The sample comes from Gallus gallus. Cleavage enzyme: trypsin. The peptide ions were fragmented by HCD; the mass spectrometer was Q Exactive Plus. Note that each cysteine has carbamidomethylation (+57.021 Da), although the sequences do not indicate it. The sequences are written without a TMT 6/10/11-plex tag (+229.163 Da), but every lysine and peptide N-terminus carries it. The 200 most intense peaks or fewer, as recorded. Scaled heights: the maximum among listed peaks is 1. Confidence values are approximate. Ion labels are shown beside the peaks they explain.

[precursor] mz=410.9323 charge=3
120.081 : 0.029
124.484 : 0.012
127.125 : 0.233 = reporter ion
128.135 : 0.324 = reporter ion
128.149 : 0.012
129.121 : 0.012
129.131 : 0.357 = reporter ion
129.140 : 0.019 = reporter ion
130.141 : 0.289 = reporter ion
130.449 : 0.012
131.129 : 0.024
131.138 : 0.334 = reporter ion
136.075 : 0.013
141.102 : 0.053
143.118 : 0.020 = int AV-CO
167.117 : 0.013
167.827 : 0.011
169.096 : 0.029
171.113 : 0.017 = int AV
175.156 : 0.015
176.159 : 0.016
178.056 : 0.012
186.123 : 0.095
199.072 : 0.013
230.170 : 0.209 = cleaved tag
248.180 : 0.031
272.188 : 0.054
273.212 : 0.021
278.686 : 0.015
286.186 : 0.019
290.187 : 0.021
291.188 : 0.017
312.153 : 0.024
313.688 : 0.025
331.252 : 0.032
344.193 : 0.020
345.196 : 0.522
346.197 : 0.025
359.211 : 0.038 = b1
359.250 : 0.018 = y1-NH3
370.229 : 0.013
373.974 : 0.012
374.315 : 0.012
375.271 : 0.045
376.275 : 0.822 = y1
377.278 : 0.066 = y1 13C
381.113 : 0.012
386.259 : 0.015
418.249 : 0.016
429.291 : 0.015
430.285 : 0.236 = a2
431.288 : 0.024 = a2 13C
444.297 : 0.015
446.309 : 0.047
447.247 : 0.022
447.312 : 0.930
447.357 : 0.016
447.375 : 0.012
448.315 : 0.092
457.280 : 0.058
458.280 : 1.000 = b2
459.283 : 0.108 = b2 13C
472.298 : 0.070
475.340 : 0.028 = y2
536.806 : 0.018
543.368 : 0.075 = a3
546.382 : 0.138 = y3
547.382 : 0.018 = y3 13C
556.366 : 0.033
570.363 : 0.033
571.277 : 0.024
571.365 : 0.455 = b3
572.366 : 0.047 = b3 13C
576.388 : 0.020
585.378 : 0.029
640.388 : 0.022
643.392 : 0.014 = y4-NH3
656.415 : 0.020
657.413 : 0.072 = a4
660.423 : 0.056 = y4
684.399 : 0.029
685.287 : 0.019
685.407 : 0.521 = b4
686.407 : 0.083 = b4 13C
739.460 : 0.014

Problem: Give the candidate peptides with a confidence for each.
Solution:
1. EVLNAVK (high)

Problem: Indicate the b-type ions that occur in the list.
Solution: b1, b2, b3 and b4.

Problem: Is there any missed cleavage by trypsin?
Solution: Missed cleavages: none.

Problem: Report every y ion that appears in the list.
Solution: y1, y2, y3 and y4.